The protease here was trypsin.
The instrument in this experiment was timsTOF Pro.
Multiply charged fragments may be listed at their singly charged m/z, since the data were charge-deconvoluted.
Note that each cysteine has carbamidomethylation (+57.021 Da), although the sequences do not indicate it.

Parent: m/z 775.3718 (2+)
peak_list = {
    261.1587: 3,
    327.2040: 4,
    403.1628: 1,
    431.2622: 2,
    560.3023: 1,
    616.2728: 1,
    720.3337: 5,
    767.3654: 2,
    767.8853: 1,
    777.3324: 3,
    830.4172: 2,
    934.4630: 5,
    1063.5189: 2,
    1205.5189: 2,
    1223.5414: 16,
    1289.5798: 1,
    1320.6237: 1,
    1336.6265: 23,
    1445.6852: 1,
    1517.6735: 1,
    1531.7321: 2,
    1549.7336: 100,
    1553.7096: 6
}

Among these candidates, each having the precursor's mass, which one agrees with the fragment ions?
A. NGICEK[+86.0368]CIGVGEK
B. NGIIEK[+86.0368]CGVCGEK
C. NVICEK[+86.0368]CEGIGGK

C, sequence NVICEK[+86.0368]CEGIGGK. How many b and y ions match? 0 for A, 0 for B and 12 for C.

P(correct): 90%
Peaks accounted for: 261.16 -> y3; 327.20 -> b3; 403.16 -> ICE internal; 431.26 -> y5; 560.30 -> y6; 616.27 -> b5; 720.33 -> y7; 830.42 -> b6; 934.46 -> y8; 1063.52 -> y9; 1205.52 -> y10-H2O; 1223.54 -> y10; 1289.58 -> b10; 1336.63 -> y11; 1549.73 -> parent